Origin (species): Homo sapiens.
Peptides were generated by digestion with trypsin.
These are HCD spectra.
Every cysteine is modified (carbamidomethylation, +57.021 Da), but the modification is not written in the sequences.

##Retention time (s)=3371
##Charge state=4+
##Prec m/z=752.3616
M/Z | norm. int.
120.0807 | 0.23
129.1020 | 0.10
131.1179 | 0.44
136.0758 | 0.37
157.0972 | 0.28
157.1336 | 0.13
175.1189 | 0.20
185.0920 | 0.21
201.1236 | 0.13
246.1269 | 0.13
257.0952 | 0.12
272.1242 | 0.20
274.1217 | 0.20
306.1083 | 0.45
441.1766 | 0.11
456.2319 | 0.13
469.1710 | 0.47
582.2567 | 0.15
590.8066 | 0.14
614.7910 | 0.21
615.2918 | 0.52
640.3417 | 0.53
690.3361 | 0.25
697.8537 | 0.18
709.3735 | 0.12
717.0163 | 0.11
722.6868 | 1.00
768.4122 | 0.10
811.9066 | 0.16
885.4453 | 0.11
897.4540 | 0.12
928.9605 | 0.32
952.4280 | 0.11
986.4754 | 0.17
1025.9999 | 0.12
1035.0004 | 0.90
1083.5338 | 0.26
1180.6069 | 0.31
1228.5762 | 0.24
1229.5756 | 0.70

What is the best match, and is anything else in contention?
[+43.0058]-DFYLATSPPDSFLDDHHLTRPHPER
ID confidence: 0.99

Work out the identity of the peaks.
120.0807: immonium F | 136.0758: immonium Y | 157.0972: SP-CO internal | 175.1189: y1 | 185.0920: SP internal | 306.1083: b2 | 441.1766: a3 | 469.1710: b3 | 582.2567: b4 | 640.3417: y10++ | 690.3361: y17+++ | 697.8537: y11++ | 722.6868: y18+++ | 811.9066: y13++ | 885.4453: y14++ | 928.9605: y15++ | 986.4754: y16++ | 1025.9999: y17-H2O++ | 1035.0004: y17++ | 1083.5338: y18++

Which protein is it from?
5'-AMP-activated protein kinase catalytic subunit alpha-1 (PRKAA1, Q13131), residues 350 to 374.